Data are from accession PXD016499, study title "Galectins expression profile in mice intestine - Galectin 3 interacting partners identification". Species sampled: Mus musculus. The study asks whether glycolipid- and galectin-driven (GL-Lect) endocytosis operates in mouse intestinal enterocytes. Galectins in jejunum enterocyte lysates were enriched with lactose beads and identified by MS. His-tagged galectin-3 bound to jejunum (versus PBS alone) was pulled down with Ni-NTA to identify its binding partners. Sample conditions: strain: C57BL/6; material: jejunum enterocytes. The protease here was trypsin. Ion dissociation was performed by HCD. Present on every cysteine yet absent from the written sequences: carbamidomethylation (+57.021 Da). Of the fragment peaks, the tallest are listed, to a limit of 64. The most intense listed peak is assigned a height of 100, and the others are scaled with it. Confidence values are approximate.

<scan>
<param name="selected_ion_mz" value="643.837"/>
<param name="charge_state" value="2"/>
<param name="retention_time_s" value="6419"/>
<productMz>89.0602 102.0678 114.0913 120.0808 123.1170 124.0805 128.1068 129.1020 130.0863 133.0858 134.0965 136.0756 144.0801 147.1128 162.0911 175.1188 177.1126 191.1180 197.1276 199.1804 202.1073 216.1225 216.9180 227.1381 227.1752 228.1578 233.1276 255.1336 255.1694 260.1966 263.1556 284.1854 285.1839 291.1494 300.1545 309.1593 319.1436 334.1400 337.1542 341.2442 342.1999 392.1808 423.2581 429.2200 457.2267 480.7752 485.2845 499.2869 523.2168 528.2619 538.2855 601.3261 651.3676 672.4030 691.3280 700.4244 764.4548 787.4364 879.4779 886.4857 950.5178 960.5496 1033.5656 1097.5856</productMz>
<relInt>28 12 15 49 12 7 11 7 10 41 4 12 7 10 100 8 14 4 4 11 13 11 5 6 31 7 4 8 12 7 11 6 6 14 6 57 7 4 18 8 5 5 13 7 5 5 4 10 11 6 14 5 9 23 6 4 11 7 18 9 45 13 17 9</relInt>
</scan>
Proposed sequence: [Acetyl]-FFADLLDYIK
Match confidence: more likely than not, 75%
Precursor neutral mass: 1285.659 Da
Assigned peaks:
a1 162.0911
a2 309.1593
Imm-F 120.0808
y8 950.5178
internal LL 227.1752
b2 337.1542
y7 879.4779
y4 538.2855
y3 423.2581
Imm-Y 136.0756
internal LL-CO 199.1804
y6 764.4548
b4 523.2168
y1-NH3 130.0863
y1 147.1128
y9 1097.5856
y5 651.3676
y2 260.1966
y1-H2O 129.1020
b2-H2O 319.1436
internal ADL 300.1545
internal DLL 342.1999
internal LDY 392.1808
internal DLLD 457.2267
internal FAD 334.1400